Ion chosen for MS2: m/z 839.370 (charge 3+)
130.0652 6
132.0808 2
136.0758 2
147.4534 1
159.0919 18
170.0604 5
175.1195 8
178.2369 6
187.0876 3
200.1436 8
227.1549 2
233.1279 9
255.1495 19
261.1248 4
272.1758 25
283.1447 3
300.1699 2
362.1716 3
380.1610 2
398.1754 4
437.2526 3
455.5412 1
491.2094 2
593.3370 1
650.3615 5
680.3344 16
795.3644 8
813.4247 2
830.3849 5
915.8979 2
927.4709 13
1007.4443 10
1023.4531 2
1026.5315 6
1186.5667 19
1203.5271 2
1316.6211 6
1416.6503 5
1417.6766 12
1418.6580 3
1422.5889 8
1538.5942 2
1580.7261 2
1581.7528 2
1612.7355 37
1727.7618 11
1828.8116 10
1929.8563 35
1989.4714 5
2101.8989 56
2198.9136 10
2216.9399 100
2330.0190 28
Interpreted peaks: [(2216.94, "y19"), (2101.90, "y18"), (1612.74, "y13"), (1929.86, "y16"), (2330.02, "y20"), (272.18, "a2"), (159.09, "immonium W"), (680.33, "y5"), (1727.76, "y14"), (1828.81, "y15"), (1007.44, "y8"), (2198.91, "y19-H2O"), (175.12, "y1"), (795.36, "y6"), (437.25, "y3"), (136.08, "immonium Y"), (300.17, "b2")]
Rank 1: WLDGDTTDYTQGRPDDNEYVR (confidence 0.99)
Formula: C107H154N30O41
Calculated mass: 2515.0888 Da
Explained intensity: 68%
Cleavages seen: 12 of 20
Protein match: Uncharacterized protein LOC113498263 (LOC113498263, A0A7E5W065)
Protein positions: 1436-1456
Species: Trichoplusia ni
Measured neutral mass: 2515.088 Da
Stretches of unproven order: G4-D5, Y9-R13, P14-D15, N17-E18, Y19-V20

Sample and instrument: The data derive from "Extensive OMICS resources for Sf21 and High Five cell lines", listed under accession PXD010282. The study covers Spodoptera frugiperda and Trichoplusia ni. Sample conditions: strain: High Five; material: cells; extract: tryptic peptides, high pH reversed-phase prefractionated; method: MaxQuant Andromeda peak list, HCD FTMS. Digest: trypsin. Note that fragments of known charge are reported as if singly charged.